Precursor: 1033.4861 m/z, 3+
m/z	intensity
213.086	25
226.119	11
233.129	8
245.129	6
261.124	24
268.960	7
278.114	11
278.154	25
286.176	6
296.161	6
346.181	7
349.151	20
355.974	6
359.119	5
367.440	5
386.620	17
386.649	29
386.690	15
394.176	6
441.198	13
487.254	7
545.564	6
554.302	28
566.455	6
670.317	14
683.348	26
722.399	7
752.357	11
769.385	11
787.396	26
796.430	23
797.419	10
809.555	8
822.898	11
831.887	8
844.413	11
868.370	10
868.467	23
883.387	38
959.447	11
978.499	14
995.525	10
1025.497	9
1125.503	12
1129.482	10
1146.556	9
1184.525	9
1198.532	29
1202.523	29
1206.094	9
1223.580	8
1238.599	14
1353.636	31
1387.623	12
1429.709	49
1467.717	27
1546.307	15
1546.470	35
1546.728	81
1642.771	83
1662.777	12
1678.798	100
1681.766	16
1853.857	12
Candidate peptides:
- ADGK(+57.02)ATSVGDEGGFAPDLDNEQALEYIMK 20%
- (+57.02)-ADGKATSVGDEGGFAPDLDNEQALEYIMK 15%
The doubt is over which residue is modified.
Ions assigned (best match): 278.154 = y2 | 554.302 = y4 | 683.348 = y5 | 796.430 = y6 | 995.525 = y8 | 1238.599 = y10 | 1353.636 = y11 | 1678.798 = y14 | 787.396 = b8 | 844.413 = b9 | 959.447 = b10 | 1202.523 = b13 | 261.124 = y2-NH3 | 978.499 = y8-NH3 | 670.317 = b7-H2O | 769.385 = b8-H2O | 1184.525 = b13-H2O | 359.119 = internal DNE | 441.198 = internal PDLD

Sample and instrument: The sample: organism: Treponema phagedenis; material: cell pellet. Peptides were produced with trypsin as the protease. Instrument of acquisition: Q Exactive.